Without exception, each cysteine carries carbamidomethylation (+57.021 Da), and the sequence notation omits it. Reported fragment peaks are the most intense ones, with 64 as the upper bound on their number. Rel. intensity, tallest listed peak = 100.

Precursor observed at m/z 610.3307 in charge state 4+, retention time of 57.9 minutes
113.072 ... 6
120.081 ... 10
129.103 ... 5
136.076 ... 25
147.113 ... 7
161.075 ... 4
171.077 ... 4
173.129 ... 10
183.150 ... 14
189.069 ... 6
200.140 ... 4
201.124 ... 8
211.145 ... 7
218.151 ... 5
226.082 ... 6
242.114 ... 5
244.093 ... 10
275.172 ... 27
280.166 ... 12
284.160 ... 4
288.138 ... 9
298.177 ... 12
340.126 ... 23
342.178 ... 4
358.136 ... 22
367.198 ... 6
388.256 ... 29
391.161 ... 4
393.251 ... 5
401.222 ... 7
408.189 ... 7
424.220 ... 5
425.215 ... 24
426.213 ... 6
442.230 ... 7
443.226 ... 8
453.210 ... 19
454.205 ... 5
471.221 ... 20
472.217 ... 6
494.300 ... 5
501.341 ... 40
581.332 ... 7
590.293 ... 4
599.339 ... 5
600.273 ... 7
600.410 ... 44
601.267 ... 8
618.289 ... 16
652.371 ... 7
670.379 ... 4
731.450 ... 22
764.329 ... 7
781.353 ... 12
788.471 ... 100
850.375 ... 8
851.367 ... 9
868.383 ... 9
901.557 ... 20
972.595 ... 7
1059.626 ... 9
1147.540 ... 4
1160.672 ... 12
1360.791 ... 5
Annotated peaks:
* 147.113 = y1
* 218.151 = y2
* 275.172 = y3
* 388.256 = y4
* 501.341 = y5
* 600.410 = y6
* 731.450 = y7
* 788.471 = y8
* 901.557 = y9
* 972.595 = y10
* 1059.626 = y11
* 1160.672 = y12
* 1360.791 = y14
* 244.093 = b2
* 358.136 = b3
* 471.221 = b4
* 618.289 = b5
* 781.353 = b6
* 868.383 = b7
* 129.103 = y1-H2O
* 200.140 = y2-H2O
* 201.124 = y2-NH3
* 226.082 = b2-H2O
* 340.126 = b3-H2O
* 453.210 = b4-H2O
* 600.273 = b5-H2O
* 601.267 = b5-NH3
* 764.329 = b6-NH3
* 850.375 = b7-H2O
* 1147.540 = b10-H2O
* 443.226 = a4
* 590.293 = a5
* 161.075 = internal GM-CO
* 183.150 = internal PI-CO
* 189.069 = internal GM
* 211.145 = internal PI
* 280.166 = internal SPI-H2O
* 288.138 = internal GMV
* 298.177 = internal SPI
* 342.178 = internal NNI
* 401.222 = internal LGMV
* 599.339 = internal PISITS
* 120.081 = imm F
* 136.076 = imm Y
Best candidate: ENNIFYSPISITSALGMVLLGAK
How sure: high, 99%
Close rivals: nothing close
Calculated monoisotopic mass: 2437.2927 Da
Order taken from the database: E1-N2, P8-I9, S10-I11

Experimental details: This sample is of Homo sapiens origin. Protease for the digest: trypsin. The method of fragmentation was HCD.